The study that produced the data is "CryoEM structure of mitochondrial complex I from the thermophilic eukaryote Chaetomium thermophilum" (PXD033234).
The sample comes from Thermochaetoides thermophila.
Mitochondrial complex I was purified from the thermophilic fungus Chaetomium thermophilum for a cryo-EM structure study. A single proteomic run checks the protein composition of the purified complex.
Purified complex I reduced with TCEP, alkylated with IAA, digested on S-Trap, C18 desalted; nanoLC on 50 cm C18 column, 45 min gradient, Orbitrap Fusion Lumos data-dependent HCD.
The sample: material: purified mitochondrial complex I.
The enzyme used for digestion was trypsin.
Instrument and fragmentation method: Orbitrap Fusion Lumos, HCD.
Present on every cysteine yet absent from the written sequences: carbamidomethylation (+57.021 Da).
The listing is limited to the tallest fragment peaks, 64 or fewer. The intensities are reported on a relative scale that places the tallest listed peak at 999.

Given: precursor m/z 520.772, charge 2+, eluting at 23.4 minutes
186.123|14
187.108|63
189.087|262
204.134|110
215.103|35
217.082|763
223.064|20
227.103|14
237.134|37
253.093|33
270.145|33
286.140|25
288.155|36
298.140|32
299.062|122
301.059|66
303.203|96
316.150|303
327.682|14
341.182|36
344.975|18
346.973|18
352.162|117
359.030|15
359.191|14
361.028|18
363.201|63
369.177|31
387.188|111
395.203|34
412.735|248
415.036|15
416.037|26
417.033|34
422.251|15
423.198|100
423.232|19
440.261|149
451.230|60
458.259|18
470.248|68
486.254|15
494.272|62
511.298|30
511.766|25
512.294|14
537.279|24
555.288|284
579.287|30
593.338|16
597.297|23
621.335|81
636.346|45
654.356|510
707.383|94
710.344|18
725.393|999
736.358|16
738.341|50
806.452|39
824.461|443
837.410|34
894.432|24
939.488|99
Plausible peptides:
1) TDVAVDHVGK [secure]
Modified residues: none
Chemical formula: C44H73N13O16
Backbone bonds with an ion: 9 of 9
Protein match: t-SNARE coiled-coil homology domain-containing protein (CTHT_0060980, G0SF67)
Taxon: Chaetomium thermophilum
Observed mass: 1039.529 Da
Residues whose order the peaks leave open: none
Peak identities:
186.123|14 y2-H2O
187.108|63 y2-NH3
189.087|262 a2
204.134|110 y2
215.103|35 int(DV)
217.082|763 b2
223.064|20 n/a
227.103|14 n/a
237.134|37 int(HV)
253.093|33 int(DH)
270.145|33 n/a
286.140|25 int(DVA)
288.155|36 a3
298.140|32 b3-H2O
299.062|122 n/a
301.059|66 n/a
303.203|96 y3
316.150|303 b3
327.682|14 y6^2
341.182|36 n/a
344.975|18 n/a
346.973|18 n/a
352.162|117 int(VDH)
359.030|15 n/a
359.191|14 a4
361.028|18 n/a
363.201|63 y7^2
369.177|31 b4-H2O
387.188|111 b4
395.203|34 n/a
412.735|248 y8^2
415.036|15 n/a
416.037|26 n/a
417.033|34 n/a
422.251|15 y4-H2O
423.198|100 int(AVDH)
423.232|19 y4-NH3
440.261|149 y4
451.230|60 int(VDHV)
458.259|18 a5
470.248|68 y9^2
486.254|15 b5
494.272|62 n/a
511.298|30 n/a
511.766|25 p-H2O^2
512.294|14 n/a
537.279|24 y5-H2O
555.288|284 y5
579.287|30 n/a
593.338|16 n/a
597.297|23 n/a
621.335|81 n/a
636.346|45 y6-H2O
654.356|510 y6
707.383|94 y7-H2O
710.344|18 a7
725.393|999 y7
736.358|16 n/a
738.341|50 b7
806.452|39 y8-H2O
824.461|443 y8
837.410|34 b8
894.432|24 b9
939.488|99 y9